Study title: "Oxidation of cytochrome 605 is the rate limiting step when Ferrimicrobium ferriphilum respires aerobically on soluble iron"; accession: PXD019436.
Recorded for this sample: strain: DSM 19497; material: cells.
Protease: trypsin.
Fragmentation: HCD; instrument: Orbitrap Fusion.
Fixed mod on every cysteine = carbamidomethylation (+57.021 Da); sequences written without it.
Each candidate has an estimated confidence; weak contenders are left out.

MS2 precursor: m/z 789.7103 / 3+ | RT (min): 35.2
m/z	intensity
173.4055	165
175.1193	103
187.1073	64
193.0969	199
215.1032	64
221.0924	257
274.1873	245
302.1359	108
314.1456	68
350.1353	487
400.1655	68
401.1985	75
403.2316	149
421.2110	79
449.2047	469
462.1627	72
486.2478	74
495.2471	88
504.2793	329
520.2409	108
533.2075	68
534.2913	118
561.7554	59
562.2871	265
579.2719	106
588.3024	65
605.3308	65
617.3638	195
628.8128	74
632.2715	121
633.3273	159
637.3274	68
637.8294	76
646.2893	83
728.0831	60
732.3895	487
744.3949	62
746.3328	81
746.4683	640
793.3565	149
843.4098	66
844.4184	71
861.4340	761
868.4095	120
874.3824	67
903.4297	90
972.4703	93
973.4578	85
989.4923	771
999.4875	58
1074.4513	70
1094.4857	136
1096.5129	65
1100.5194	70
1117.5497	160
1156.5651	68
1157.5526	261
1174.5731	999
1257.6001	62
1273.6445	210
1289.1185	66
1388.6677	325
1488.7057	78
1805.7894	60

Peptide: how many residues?
The peptide has 21 residues.

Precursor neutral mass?
2366.109 Da = 3 × (m/z − 1.00728).

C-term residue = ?
Arginine (R).

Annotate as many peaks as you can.
y1+ +R at 175.1193 | y2+ +V at 274.1873 | y3+ +E at 403.2316 | y4+ +T at 504.2793 | y5+ +L at 617.3638 | y6+ +D at 732.3895 | y7+ +E at 861.4340 | y8+ +Q at 989.4923 | y8++ at 495.2471 | y9+ +Q at 1117.5497 | y10+ +G at 1174.5731 | y11+ +V at 1273.6445 | y11++ at 637.3274 | y12+ +D at 1388.6677 | y16++ at 903.4297 | b2+ +GY at 221.0924 | b3+ +E at 350.1353 | b4+ +V at 449.2047 | b5+ +I at 562.2871 | b6+ +A at 633.3273 | b7+ +C at 793.3565 | b10+ +SVD at 1094.4857 | y8-NH3+ at 972.4703 | y8-H2O++ at 486.2478 | y9-NH3+ at 1100.5194 | y10-H2O+ at 1156.5651 | y10-NH3+ at 1157.5526 | y10-NH3++ at 579.2719 | y11-NH3++ at 628.8128 | a2+ at 193.0969 | a4+ at 421.2110 | a5+ at 534.2913 | a6+ at 605.3308 | int. SV at 187.1073 | int. VD at 215.1032 | int. SVD at 302.1359 | int. GQQ at 314.1456 | y11++ isotope at 637.8294

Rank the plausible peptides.
GYEVIACSVDVGQQEDLTEVR [very strong, 99%]

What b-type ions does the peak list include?
b2, b3, b4, b5, b6, b7 and b10.

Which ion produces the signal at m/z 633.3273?
m/z 633.3273 represents b6+, namely the first 6 residues (GYEVIA), charge 1+.

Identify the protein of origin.
Argininosuccinate synthase (argG, A0A0D8FSV4), residues 27 to 47.